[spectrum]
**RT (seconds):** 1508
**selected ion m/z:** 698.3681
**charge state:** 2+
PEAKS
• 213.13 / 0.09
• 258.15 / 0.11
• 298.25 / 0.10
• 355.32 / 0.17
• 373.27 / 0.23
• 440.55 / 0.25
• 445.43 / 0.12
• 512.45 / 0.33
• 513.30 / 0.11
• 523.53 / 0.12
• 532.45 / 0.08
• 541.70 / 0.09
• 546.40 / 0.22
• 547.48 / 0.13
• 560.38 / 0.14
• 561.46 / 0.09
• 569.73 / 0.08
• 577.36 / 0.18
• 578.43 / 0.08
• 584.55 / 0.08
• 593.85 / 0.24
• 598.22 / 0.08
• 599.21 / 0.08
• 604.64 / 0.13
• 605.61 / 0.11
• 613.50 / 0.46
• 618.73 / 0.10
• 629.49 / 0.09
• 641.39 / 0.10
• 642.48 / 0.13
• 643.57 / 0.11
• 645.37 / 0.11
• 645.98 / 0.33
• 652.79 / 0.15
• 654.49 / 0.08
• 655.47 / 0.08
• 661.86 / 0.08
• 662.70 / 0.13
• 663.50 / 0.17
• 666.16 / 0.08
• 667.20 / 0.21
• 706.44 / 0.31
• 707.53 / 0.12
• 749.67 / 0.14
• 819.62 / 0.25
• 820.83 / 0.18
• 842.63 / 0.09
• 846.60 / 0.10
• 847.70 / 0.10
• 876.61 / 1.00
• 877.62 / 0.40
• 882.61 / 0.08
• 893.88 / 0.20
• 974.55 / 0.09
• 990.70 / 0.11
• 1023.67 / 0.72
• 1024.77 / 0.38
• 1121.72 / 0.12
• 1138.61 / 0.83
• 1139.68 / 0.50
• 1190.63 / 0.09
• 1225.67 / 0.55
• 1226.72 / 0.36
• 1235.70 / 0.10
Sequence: [Carbamidomethyl]-LSDFGLC[Carbamidomethyl]TGLKK
Conf.: 80%
Ion assignments: {"b2": 258.15, "b3-H2O": 355.32, "b3": 373.27, "y4": 445.43, "y9²⁺": 512.45, "y5": 546.40, "b5": 577.36, "b5 isotope": 578.43, "y11²⁺": 613.50, "y6": 706.44, "y6 isotope": 707.53, "y7": 819.62, "y8": 876.61, "y8 isotope": 877.62, "y9": 1023.67, "y9 isotope": 1024.77, "b10 or y10-NH3": 1121.72, "y10": 1138.61, "y10 isotope": 1139.68, "y11": 1225.67, "y11 isotope": 1226.72}

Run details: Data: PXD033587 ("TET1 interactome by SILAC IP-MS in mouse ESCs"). The analysed material came from Mus musculus. Sample conditions: material: embryonic stem cells; silac mix: empty vector IP (light) vs Tet1 FLAG IP (heavy). Protease for the digest: trypsin. The mass spectrometer used was LTQ Orbitrap Velos, with CID as the fragmentation method. Fragments were measured at unit resolution, so match them within 0.5 m/z.